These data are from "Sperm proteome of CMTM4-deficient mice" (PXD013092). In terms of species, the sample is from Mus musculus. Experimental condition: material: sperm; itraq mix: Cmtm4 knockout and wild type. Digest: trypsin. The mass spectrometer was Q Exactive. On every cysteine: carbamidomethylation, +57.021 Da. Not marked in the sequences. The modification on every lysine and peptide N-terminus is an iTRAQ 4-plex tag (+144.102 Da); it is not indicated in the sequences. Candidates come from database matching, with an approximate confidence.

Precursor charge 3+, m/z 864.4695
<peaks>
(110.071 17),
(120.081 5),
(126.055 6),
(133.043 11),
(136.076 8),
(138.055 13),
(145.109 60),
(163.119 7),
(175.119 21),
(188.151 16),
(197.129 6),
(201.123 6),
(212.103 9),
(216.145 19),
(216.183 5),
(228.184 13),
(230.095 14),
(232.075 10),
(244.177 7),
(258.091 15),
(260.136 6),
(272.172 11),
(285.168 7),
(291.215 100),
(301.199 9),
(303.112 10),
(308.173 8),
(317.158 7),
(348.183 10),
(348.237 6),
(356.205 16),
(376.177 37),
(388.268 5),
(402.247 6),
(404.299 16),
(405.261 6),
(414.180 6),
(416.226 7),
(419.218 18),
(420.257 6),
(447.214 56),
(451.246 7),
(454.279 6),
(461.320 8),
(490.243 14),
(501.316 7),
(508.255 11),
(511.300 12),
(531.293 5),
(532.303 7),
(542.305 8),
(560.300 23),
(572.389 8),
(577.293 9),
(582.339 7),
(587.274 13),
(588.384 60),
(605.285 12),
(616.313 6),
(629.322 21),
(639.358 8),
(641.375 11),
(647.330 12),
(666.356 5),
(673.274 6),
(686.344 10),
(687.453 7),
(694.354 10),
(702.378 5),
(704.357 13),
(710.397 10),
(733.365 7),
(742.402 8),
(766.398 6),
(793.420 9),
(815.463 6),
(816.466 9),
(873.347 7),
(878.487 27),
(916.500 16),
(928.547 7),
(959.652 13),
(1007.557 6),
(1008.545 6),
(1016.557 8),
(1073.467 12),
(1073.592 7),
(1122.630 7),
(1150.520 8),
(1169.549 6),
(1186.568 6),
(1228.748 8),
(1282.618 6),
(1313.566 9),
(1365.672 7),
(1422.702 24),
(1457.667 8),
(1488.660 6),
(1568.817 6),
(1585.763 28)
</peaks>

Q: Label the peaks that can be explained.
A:
y1	291.215
y2	404.299
y4	588.384
y5	687.453
y6	959.652
y9	1228.748
y12^2	816.466
y14^2	916.500
y16^2	1016.557
b1	216.145
b2	376.177
b3	447.214
b4	560.300
b5	647.330
y16-18^2	1007.557
b5-18	629.322
b6-18	742.402
a1	188.151
a2	348.183
a3	419.218
a4	532.303
internal-PGDK	542.305
internal-PGDKV	641.375
immonium C(cam)	133.043
whole tag	145.109

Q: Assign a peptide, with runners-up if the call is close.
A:
1. ACALSIAESCRPGDKVPSIK | 0.99

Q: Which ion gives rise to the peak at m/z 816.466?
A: m/z 816.466 is labelled y12^2, which refers to the last 12 residues (SCRPGDKVPSIK), charge 2+.

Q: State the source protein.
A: Succinate dehydrogenase [ubiquinone] flavoprotein subunit, mitochondrial (Sdha, Q8K2B3), residues 466 to 485.